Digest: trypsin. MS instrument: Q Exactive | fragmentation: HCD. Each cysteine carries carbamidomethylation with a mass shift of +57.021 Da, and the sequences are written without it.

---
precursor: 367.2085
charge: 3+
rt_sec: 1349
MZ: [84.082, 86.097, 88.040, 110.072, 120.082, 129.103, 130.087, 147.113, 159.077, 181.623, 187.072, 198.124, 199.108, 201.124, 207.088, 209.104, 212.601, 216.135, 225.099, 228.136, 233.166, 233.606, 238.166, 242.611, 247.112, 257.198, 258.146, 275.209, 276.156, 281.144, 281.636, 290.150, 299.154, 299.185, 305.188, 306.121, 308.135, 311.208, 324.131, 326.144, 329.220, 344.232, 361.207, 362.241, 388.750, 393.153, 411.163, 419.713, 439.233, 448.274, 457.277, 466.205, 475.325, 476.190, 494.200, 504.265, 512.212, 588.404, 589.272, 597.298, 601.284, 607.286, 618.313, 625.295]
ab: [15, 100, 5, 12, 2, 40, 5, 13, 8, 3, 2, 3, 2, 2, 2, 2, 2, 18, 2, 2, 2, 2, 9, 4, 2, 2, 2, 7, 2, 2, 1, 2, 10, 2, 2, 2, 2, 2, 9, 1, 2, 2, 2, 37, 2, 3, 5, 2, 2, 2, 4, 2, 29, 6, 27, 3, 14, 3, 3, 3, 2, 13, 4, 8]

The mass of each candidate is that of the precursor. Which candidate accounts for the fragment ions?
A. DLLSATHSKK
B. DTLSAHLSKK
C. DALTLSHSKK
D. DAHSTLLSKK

Which one? D, DAHSTLLSKK. The matched b and y ions number 4 for A, 7 for B, 6 for C and 14 for D.

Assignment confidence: 99%
Ions assigned:
- y1, 147.11
- y2, 275.21
- y3, 362.24
- y3^2, 181.62
- y4, 475.33
- y4^2, 238.17
- y5, 588.40
- y7^2, 388.75
- y8^2, 457.28
- y8^3, 305.19
- b2, 187.07
- b3, 324.13
- b4, 411.16
- b5, 512.21
- b6, 625.30
- y1-H2O, 129.10
- y1-NH3, 130.09
- y2-H2O, 257.20
- y3-H2O, 344.23
- y8-H2O^2, 448.27
- b3-H2O, 306.12
- b4-H2O, 393.15
- b5-H2O, 494.20
- b6-H2O, 607.29
- a1, 88.04
- a2, 159.08
- a6, 597.30
- parent-H2O^3, 361.21
- int(SK-H2O), 198.12
- int(LS), 201.12
- int(HS-H2O), 207.09
- int(AH), 209.10
- int(SK), 216.14
- int(HS), 225.10
- int(HST-H2O), 308.14
- int(LSK-H2O), 311.21
- int(HST), 326.14
- int(LSK), 329.22
- int(HSTL), 439.23
- imm(K-NH3), 84.08
- imm(L/I), 86.10
- imm(H), 110.07